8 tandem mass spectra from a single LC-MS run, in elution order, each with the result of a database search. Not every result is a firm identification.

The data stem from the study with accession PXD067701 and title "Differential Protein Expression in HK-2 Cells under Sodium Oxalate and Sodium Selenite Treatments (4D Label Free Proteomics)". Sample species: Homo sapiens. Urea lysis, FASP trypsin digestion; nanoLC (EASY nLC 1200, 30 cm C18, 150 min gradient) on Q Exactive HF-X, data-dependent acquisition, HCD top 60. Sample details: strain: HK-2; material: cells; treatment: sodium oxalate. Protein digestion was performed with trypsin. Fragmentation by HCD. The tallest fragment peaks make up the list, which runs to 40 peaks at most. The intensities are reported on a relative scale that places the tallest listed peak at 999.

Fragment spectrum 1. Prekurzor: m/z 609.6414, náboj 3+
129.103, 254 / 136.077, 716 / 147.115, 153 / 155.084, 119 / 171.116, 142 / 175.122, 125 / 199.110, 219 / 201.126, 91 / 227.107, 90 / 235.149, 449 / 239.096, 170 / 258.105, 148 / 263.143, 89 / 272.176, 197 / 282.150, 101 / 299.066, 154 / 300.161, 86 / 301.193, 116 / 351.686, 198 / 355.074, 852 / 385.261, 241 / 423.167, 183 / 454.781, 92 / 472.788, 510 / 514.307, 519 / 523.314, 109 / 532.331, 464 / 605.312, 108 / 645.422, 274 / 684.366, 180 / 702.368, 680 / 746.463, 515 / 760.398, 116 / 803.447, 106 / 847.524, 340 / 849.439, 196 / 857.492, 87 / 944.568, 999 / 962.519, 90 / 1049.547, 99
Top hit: YVGPMTESLFPGYHTK
Certainty: strong
Alternative assignments: none found
Modified residues: none
Share of listed intensity explained: 29%
Bond coverage: 7 of 15
Order not fixed by the main ion series: Y1-V2, G3-E7, G12-T15
Peak identities:
129.103, 254 [y1-H2O] / 136.077, 716 [immonium Y] / 147.115, 153 [y1] / 155.084, 119 [?] / 171.116, 142 [?] / 175.122, 125 [?] / 199.110, 219 [?] / 201.126, 91 [?] / 227.107, 90 [?] / 235.149, 449 [a2] / 239.096, 170 [?] / 258.105, 148 [?] / 263.143, 89 [b2] / 272.176, 197 [?] / 282.150, 101 [?] / 299.066, 154 [?] / 300.161, 86 [?] / 301.193, 116 [?] / 351.686, 198 [y6(2+)] / 355.074, 852 [?] / 385.261, 241 [?] / 423.167, 183 [?] / 454.781, 92 [?] / 472.788, 510 [?] / 514.307, 519 [?] / 523.314, 109 [?] / 532.331, 464 [?] / 605.312, 108 [y5] / 645.422, 274 [?] / 684.366, 180 [?] / 702.368, 680 [y6] / 746.463, 515 [?] / 760.398, 116 [?] / 803.447, 106 [?] / 847.524, 340 [?] / 849.439, 196 [y7] / 857.492, 87 [?] / 944.568, 999 [?] / 962.519, 90 [y8] / 1049.547, 99 [y9]

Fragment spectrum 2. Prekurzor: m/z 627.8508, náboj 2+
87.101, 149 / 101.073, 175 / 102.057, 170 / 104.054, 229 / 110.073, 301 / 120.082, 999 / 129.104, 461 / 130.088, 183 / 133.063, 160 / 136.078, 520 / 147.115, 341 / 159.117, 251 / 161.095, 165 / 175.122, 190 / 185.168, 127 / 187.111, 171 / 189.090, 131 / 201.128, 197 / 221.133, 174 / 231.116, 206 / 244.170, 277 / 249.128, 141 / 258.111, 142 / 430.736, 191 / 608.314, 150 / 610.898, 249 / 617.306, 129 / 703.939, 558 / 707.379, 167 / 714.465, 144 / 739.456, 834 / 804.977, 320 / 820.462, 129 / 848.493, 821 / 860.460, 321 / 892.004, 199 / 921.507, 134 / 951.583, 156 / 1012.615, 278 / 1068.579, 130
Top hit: SVFTLVMTQTK
Certainty: very strong
Alternative assignments: none found
Modified residues: none
Share of listed intensity explained: 30%
Bond coverage: 6 of 10
Order not fixed by the main ion series: S1-V2, M7-T10
Peak identities:
87.101, 149 [?] / 101.073, 175 [immonium Q] / 102.057, 170 [?] / 104.054, 229 [immonium M] / 110.073, 301 [?] / 120.082, 999 [immonium F] / 129.104, 461 [y1-H2O] / 130.088, 183 [y1-NH3] / 133.063, 160 [?] / 136.078, 520 [?] / 147.115, 341 [y1] / 159.117, 251 [?] / 161.095, 165 [?] / 175.122, 190 [?] / 185.168, 127 [?] / 187.111, 171 [b2] / 189.090, 131 [?] / 201.128, 197 [?] / 221.133, 174 [?] / 231.116, 206 [?] / 244.170, 277 [?] / 249.128, 141 [?] / 258.111, 142 [?] / 430.736, 191 [?] / 608.314, 150 [y5] / 610.898, 249 [?] / 617.306, 129 [?] / 703.939, 558 [?] / 707.379, 167 [y6] / 714.465, 144 [?] / 739.456, 834 [?] / 804.977, 320 [?] / 820.462, 129 [y7] / 848.493, 821 [?] / 860.460, 321 [?] / 892.004, 199 [?] / 921.507, 134 [y8] / 951.583, 156 [?] / 1012.615, 278 [?] / 1068.579, 130 [y9]

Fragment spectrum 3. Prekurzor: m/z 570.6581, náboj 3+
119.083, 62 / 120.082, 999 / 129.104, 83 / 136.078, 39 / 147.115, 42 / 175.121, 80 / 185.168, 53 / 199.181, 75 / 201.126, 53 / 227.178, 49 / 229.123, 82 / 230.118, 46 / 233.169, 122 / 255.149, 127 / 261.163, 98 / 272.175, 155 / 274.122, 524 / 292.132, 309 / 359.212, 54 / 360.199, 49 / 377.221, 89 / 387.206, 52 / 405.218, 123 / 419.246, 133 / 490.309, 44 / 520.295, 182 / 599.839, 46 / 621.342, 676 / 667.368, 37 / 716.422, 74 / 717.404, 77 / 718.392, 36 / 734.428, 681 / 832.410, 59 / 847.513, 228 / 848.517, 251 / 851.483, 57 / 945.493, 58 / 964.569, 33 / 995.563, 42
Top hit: IDSPVSFLALHNQIR
Certainty: weak
Alternative assignments: none found
Peak identities:
119.083, 62 [?] / 120.082, 999 [immonium F] / 129.104, 83 [?] / 136.078, 39 [?] / 147.115, 42 [?] / 175.121, 80 [y1] / 185.168, 53 [?] / 199.181, 75 [?] / 201.126, 53 [a2] / 227.178, 49 [?] / 229.123, 82 [?] / 230.118, 46 [?] / 233.169, 122 [?] / 255.149, 127 [?] / 261.163, 98 [?] / 272.175, 155 [?] / 274.122, 524 [?] / 292.132, 309 [?] / 359.212, 54 [?] / 360.199, 49 [?] / 377.221, 89 [?] / 387.206, 52 [?] / 405.218, 123 [?] / 419.246, 133 [?] / 490.309, 44 [?] / 520.295, 182 [?] / 599.839, 46 [y10(2+)] / 621.342, 676 [?] / 667.368, 37 [y5] / 716.422, 74 [?] / 717.404, 77 [?] / 718.392, 36 [?] / 734.428, 681 [?] / 832.410, 59 [?] / 847.513, 228 [?] / 848.517, 251 [?] / 851.483, 57 [y7] / 945.493, 58 [?] / 964.569, 33 [y8] / 995.563, 42 [?]

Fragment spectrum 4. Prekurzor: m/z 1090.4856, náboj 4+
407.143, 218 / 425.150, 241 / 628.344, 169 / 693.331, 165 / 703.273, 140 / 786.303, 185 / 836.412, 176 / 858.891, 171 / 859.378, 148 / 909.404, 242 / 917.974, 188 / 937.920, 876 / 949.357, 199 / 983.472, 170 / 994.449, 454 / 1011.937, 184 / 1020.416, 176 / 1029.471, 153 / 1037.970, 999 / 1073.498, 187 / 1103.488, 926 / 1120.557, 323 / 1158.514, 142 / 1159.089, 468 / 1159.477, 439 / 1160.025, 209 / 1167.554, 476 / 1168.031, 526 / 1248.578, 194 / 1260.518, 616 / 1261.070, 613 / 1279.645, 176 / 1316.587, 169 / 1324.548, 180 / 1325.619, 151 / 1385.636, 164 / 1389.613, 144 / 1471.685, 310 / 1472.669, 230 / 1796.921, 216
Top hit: YTC[+57.0215]MFTYASQGGTNEQWQMSLGTSEDHQHFTC[+57.0215]TIWR
Certainty: strong
Alternative assignments: none found
Modified residues: carbamidomethylation on C3 and carbamidomethylation on C32
Share of listed intensity explained: 51%
Bond coverage: 12 of 35
Order not fixed by the main ion series: Y1-C3, M4-Q18, S24-D26, T31-R36
Peak identities:
407.143, 218 [b3-H2O] / 425.150, 241 [b3] / 628.344, 169 [?] / 693.331, 165 [y10(2+)] / 703.273, 140 [?] / 786.303, 185 [b6-H2O] / 836.412, 176 [y6] / 858.891, 171 [y13(2+)] / 859.378, 148 [?] / 909.404, 242 [y14(2+)] / 917.974, 188 [?] / 937.920, 876 [y15(2+)] / 949.357, 199 [b7-H2O] / 983.472, 170 [y7] / 994.449, 454 [y16(2+)] / 1011.937, 184 [?] / 1020.416, 176 [b8-H2O] / 1029.471, 153 [y17-NH3(2+)] / 1037.970, 999 [y17(2+)] / 1073.498, 187 [?] / 1103.488, 926 [y18(2+)] / 1120.557, 323 [y8] / 1158.514, 142 [y19-H2O(2+)] / 1159.089, 468 [?] / 1159.477, 439 [?] / 1160.025, 209 [?] / 1167.554, 476 [?] / 1168.031, 526 [?] / 1248.578, 194 [y9] / 1260.518, 616 [?] / 1261.070, 613 [?] / 1279.645, 176 [?] / 1316.587, 169 [?] / 1324.548, 180 [?] / 1325.619, 151 [?] / 1385.636, 164 [y10] / 1389.613, 144 [?] / 1471.685, 310 [?] / 1472.669, 230 [?] / 1796.921, 216 [?]

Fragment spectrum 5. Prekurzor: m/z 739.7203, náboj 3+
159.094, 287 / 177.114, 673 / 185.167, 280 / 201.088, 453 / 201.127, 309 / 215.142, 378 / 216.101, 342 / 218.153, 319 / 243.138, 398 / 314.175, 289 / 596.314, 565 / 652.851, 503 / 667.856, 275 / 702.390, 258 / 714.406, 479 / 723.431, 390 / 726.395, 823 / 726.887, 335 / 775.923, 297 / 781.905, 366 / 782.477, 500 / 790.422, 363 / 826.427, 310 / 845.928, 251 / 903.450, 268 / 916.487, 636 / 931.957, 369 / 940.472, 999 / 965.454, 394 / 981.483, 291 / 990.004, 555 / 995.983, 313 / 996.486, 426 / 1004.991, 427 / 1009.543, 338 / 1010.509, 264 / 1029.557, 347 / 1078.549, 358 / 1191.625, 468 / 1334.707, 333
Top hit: N[+0.9840]GISPTNPTKLQITENGEFR
Certainty: very weak
Alternative assignments: NGISPTN[+0.9840]PTKLQITENGEFR - very weak
Peak identities under the best match:
159.094, 287 [?] / 177.114, 673 [?] / 185.167, 280 [?] / 201.088, 453 [?] / 201.127, 309 [?] / 215.142, 378 [?] / 216.101, 342 [?] / 218.153, 319 [?] / 243.138, 398 [?] / 314.175, 289 [?] / 596.314, 565 [?] / 652.851, 503 [?] / 667.856, 275 [y11(2+)] / 702.390, 258 [?] / 714.406, 479 [?] / 723.431, 390 [?] / 726.395, 823 [?] / 726.887, 335 [?] / 775.923, 297 [?] / 781.905, 366 [?] / 782.477, 500 [?] / 790.422, 363 [?] / 826.427, 310 [?] / 845.928, 251 [?] / 903.450, 268 [?] / 916.487, 636 [?] / 931.957, 369 [?] / 940.472, 999 [?] / 965.454, 394 [y8] / 981.483, 291 [?] / 990.004, 555 [?] / 995.983, 313 [?] / 996.486, 426 [?] / 1004.991, 427 [?] / 1009.543, 338 [?] / 1010.509, 264 [?] / 1029.557, 347 [?] / 1078.549, 358 [?] / 1191.625, 468 [?] / 1334.707, 333 [y11]

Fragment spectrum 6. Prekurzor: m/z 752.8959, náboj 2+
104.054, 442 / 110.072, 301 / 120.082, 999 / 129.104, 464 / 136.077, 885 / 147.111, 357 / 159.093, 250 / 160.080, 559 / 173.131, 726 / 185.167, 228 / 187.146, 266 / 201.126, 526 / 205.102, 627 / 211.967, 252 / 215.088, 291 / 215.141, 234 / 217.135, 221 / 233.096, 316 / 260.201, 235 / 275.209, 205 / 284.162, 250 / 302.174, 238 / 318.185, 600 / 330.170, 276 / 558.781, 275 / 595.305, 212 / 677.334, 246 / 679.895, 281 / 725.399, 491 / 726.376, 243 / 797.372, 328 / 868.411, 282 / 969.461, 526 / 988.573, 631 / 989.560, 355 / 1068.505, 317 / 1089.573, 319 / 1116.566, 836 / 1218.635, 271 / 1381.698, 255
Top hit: FGLAPGWVVNMADK
Certainty: moderate
Alternative assignments: none found
Peak identities:
104.054, 442 [immonium M] / 110.072, 301 [?] / 120.082, 999 [immonium F] / 129.104, 464 [y1-H2O] / 136.077, 885 [?] / 147.111, 357 [y1] / 159.093, 250 [immonium W] / 160.080, 559 [?] / 173.131, 726 [?] / 185.167, 228 [?] / 187.146, 266 [?] / 201.126, 526 [?] / 205.102, 627 [b2] / 211.967, 252 [?] / 215.088, 291 [?] / 215.141, 234 [?] / 217.135, 221 [?] / 233.096, 316 [?] / 260.201, 235 [?] / 275.209, 205 [?] / 284.162, 250 [?] / 302.174, 238 [?] / 318.185, 600 [b3] / 330.170, 276 [?] / 558.781, 275 [y10(2+)] / 595.305, 212 [?] / 677.334, 246 [y6] / 679.895, 281 [?] / 725.399, 491 [?] / 726.376, 243 [?] / 797.372, 328 [?] / 868.411, 282 [?] / 969.461, 526 [?] / 988.573, 631 [?] / 989.560, 355 [?] / 1068.505, 317 [?] / 1089.573, 319 [?] / 1116.566, 836 [y10] / 1218.635, 271 [?] / 1381.698, 255 [?]

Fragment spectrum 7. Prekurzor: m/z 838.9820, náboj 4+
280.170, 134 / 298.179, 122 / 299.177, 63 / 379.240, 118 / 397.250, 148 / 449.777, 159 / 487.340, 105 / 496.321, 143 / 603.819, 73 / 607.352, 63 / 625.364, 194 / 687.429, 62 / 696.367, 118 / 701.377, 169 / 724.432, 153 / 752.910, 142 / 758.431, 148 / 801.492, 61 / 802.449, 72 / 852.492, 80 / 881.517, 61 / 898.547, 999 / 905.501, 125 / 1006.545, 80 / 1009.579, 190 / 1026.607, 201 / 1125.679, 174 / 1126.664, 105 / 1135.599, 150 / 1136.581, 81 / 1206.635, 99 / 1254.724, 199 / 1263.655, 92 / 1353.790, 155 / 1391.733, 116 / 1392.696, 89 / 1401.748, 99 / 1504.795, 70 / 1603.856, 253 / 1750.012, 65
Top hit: not identified

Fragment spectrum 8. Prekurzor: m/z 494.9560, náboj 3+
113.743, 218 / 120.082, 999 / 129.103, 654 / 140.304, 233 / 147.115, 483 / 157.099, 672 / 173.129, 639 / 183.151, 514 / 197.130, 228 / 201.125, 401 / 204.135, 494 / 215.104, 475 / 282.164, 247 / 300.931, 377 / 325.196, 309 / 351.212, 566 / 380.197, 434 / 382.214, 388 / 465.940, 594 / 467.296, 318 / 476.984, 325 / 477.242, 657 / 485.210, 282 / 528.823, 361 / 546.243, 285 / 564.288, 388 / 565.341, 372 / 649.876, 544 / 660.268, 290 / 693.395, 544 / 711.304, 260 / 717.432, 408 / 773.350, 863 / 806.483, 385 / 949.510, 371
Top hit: SPLEHILQTLFGK
Certainty: very strong
Alternative assignments: none found
Modified residues: none
Share of listed intensity explained: 48%
Bond coverage: 10 of 12
Order not fixed by the main ion series: L3-E4, T9-L10
Peak identities:
113.743, 218 [?] / 120.082, 999 [immonium F] / 129.103, 654 [y1-H2O] / 140.304, 233 [?] / 147.115, 483 [y1] / 157.099, 672 [a2] / 173.129, 639 [?] / 183.151, 514 [?] / 197.130, 228 [?] / 201.125, 401 [?] / 204.135, 494 [y2] / 215.104, 475 [?] / 282.164, 247 [?] / 300.931, 377 [?] / 325.196, 309 [?] / 351.212, 566 [y3] / 380.197, 434 [int(LEH)] / 382.214, 388 [?] / 465.940, 594 [y12(3+)] / 467.296, 318 [?] / 476.984, 325 [?] / 477.242, 657 [?] / 485.210, 282 [?] / 528.823, 361 [y9(2+)] / 546.243, 285 [?] / 564.288, 388 [b5] / 565.341, 372 [y5] / 649.876, 544 [y11(2+)] / 660.268, 290 [?] / 693.395, 544 [y6] / 711.304, 260 [?] / 717.432, 408 [?] / 773.350, 863 [?] / 806.483, 385 [y7] / 949.510, 371 [?]